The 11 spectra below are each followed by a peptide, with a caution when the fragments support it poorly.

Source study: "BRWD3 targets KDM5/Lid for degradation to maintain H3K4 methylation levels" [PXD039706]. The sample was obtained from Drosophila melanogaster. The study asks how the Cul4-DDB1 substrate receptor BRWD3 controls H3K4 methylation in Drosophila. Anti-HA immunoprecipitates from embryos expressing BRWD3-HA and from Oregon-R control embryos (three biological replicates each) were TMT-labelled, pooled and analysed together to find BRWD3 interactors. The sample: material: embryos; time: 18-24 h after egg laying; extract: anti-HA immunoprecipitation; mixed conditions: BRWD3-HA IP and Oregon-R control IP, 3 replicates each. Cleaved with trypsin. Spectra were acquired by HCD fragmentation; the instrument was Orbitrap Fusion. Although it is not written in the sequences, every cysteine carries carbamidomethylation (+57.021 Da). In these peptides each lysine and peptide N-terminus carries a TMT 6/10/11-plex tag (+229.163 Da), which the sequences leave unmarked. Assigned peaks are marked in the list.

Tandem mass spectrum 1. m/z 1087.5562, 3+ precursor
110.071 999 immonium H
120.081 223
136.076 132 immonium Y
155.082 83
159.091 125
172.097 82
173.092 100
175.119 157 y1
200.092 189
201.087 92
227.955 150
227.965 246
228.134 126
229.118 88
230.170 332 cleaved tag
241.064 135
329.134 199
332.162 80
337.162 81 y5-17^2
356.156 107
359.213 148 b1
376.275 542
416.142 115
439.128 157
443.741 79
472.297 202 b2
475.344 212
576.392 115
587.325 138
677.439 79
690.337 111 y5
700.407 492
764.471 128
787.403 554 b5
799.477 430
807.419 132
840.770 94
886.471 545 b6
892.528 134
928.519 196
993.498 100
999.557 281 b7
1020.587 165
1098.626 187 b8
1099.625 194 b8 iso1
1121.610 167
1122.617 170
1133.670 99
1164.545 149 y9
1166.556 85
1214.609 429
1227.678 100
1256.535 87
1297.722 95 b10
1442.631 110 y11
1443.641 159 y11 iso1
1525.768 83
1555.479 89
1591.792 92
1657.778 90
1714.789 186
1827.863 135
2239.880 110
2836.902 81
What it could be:
  ELAEDVIVQAHLGTLYDTMLEQNLCR | 0.90
Elemental formula: C138[13C]4H231N36[15N]O46S2; Error: +1.5 ppm; Intensity explained: 38%; Cleavages seen: 11 of 25; Taxon: Drosophila melanogaster

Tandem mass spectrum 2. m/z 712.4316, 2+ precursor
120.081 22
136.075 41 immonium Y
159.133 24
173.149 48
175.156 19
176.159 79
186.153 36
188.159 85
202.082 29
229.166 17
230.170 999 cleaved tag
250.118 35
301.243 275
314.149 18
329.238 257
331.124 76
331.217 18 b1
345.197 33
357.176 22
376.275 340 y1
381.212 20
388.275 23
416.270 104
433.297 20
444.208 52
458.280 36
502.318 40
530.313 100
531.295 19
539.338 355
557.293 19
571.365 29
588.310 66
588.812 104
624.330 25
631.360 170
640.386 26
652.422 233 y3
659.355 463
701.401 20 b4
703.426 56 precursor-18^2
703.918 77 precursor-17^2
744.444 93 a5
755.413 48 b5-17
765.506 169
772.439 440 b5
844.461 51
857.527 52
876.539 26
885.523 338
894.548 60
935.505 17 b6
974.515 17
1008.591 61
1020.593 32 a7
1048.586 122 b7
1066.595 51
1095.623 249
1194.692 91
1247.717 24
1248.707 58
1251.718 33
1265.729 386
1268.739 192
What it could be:
  TLEQAYLK | 0.55

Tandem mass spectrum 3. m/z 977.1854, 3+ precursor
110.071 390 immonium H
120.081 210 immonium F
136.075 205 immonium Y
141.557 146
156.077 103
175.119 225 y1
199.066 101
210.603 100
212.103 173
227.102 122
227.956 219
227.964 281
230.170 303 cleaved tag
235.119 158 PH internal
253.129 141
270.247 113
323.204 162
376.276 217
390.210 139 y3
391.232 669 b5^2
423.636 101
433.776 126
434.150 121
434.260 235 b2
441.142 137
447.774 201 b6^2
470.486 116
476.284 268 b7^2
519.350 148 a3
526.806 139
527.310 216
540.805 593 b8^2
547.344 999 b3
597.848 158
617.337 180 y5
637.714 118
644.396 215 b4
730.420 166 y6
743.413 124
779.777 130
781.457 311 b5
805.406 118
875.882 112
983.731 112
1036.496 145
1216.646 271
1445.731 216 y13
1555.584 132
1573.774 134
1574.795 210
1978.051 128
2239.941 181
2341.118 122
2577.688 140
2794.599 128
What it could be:
  FGIPHIGEIYGATEGNSNLINITNR | 0.99
Elemental formula: C127[13C]4H206N35[15N]O40; Error: +1.6 ppm; Intensity explained: 52%; Cleavages seen: 12 of 24; Taxon: Drosophila melanogaster

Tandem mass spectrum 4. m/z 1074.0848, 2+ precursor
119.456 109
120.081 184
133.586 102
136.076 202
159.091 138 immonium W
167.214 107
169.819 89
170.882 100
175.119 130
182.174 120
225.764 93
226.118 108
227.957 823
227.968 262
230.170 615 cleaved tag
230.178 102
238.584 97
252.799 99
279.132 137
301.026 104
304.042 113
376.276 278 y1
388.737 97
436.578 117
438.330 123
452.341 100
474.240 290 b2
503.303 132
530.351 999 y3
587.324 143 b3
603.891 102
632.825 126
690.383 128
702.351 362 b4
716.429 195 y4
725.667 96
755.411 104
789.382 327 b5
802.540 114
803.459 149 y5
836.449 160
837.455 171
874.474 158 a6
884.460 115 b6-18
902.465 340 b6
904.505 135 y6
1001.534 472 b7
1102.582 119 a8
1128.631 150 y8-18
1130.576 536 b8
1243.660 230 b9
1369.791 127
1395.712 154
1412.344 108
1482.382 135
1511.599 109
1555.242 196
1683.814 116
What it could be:
  EDLDSLVELTSWPGK | 0.99
Elemental formula: C91[13C]8H157N19[15N]2O31; Error: -0.6 ppm; Intensity explained: 51%; Cleavages seen: 12 of 14; Taxon: Drosophila melanogaster

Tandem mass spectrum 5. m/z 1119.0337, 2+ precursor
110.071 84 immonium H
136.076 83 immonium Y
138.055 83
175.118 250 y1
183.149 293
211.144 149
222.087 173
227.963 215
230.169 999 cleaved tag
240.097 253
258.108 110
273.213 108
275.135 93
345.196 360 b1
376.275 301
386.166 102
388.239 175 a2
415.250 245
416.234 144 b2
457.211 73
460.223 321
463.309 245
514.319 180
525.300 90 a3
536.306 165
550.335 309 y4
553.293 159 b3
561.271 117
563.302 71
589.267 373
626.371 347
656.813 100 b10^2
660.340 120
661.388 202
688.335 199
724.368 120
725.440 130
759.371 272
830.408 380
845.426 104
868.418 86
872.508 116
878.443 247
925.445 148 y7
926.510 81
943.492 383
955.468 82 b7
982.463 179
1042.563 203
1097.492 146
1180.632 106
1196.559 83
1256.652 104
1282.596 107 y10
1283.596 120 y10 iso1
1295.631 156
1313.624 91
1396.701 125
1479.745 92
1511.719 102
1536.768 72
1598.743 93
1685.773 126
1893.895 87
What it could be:
  DAHSSLDELDMEDLYVR | 0.90
Elemental formula: C92[13C]4H150N23[15N]O35S; Error: +0.3 ppm; Intensity explained: 28%; Cleavages seen: 7 of 16

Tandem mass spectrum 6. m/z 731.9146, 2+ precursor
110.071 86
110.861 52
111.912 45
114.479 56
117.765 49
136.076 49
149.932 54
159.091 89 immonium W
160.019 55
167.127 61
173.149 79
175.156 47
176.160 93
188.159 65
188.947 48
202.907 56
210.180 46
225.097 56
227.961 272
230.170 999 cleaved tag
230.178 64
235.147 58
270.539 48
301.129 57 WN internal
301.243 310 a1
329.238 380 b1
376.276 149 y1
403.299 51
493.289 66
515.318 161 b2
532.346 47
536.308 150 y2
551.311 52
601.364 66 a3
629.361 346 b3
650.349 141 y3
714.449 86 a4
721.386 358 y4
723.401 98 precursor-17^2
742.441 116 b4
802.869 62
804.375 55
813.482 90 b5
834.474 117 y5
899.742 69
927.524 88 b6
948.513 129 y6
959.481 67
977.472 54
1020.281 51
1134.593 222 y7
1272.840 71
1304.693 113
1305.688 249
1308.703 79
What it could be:
  VWNLANCK | 0.99
Elemental formula: C60[13C]8H109N15[15N]2O16S; Error: -1.5 ppm; Intensity explained: 62%; Cleavages seen: 7 of 7; Taxon: Drosophila melanogaster

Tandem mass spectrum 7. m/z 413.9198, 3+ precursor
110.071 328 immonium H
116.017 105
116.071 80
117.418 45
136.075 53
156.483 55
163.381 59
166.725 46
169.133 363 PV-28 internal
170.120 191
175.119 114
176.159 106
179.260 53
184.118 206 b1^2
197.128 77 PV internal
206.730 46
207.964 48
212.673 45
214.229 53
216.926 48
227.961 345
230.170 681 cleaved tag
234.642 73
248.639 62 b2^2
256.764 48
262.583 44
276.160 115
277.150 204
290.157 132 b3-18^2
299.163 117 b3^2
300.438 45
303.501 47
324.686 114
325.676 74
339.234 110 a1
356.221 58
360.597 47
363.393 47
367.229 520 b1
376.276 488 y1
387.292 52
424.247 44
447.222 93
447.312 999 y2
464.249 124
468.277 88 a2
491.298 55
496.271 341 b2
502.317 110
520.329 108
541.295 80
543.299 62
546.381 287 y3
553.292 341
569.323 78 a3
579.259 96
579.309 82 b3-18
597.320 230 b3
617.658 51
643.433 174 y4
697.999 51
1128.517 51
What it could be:
  HETPVAK | 0.99
Elemental formula: C50[13C]8H96N12[15N]2O15; Error: -1.0 ppm; Intensity explained: 59%; Cleavages seen: 6 of 6; Taxon: Drosophila melanogaster

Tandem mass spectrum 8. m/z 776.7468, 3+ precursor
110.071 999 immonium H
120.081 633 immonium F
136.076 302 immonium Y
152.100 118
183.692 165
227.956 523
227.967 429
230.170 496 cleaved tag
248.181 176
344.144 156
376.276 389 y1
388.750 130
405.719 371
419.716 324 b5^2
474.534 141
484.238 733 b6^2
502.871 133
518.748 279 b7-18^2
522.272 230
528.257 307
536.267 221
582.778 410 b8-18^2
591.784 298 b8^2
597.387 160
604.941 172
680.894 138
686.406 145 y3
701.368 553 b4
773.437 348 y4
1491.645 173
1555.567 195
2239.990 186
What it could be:
  EVQDHESQLFLSYFK | 0.99
Elemental formula: C102[13C]8H164N22[15N]2O31; Error: -0.8 ppm; Intensity explained: 59%; Cleavages seen: 7 of 14; Taxon: Drosophila melanogaster

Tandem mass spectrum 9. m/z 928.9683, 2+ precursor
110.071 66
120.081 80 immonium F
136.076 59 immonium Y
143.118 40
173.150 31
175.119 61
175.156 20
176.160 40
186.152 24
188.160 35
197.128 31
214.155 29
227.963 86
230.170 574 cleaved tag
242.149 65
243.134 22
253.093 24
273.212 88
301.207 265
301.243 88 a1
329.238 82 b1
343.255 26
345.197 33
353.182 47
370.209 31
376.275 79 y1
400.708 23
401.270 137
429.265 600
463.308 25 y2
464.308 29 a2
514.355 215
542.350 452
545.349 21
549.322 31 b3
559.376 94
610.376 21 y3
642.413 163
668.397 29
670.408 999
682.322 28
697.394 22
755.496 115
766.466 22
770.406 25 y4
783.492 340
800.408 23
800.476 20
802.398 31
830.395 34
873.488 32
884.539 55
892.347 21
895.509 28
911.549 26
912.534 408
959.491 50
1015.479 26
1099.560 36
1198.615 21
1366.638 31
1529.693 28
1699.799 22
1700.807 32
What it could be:
  VYGFFDECFSK | 0.90
Elemental formula: C82[13C]8H127N15[15N]2O23S; Error: -0.0 ppm; Intensity explained: 17%; Cleavages seen: 6 of 10; Taxon: Drosophila melanogaster

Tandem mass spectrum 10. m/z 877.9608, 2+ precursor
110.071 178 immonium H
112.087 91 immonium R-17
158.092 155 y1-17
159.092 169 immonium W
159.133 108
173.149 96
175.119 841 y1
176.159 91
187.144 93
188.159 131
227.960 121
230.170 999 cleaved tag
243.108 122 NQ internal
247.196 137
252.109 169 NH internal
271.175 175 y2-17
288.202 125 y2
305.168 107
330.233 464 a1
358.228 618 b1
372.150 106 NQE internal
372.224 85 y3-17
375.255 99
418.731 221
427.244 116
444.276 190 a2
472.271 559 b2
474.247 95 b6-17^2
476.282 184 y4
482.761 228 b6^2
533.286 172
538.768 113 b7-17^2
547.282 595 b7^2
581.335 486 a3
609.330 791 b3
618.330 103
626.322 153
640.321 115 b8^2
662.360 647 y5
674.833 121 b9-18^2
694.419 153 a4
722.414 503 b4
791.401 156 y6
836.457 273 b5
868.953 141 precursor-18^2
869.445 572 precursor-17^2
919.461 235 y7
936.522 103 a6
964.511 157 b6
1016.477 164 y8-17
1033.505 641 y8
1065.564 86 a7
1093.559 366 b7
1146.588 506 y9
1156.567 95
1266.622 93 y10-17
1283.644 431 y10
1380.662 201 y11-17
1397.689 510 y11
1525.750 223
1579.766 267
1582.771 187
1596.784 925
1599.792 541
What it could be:
  QNHLNQEWSTLR | 0.99
Elemental formula: C73[13C]4H120N23[15N]O23; Error: +0.4 ppm; Intensity explained: 77%; Cleavages seen: 10 of 11; Taxon: Drosophila melanogaster

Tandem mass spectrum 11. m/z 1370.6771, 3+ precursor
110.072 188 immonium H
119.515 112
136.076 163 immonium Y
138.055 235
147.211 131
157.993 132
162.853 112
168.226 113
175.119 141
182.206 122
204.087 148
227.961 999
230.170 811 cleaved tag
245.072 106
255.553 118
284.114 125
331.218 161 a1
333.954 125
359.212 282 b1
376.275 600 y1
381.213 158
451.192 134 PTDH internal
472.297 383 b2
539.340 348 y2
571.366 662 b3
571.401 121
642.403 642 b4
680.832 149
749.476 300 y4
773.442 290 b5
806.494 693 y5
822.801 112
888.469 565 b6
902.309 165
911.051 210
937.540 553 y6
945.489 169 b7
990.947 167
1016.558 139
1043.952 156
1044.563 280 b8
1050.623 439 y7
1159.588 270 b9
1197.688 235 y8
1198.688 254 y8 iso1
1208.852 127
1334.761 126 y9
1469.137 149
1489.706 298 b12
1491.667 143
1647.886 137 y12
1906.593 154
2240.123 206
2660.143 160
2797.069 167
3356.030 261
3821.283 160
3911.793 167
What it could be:
  ELVAMDGVDNSEITLIDSNGCPTDHFIMGPIYK | 0.99
Elemental formula: C174[13C]8H287N41[15N]2O58S3; Error: -2.6 ppm; Intensity explained: 61%; Cleavages seen: 19 of 32; Taxon: Drosophila melanogaster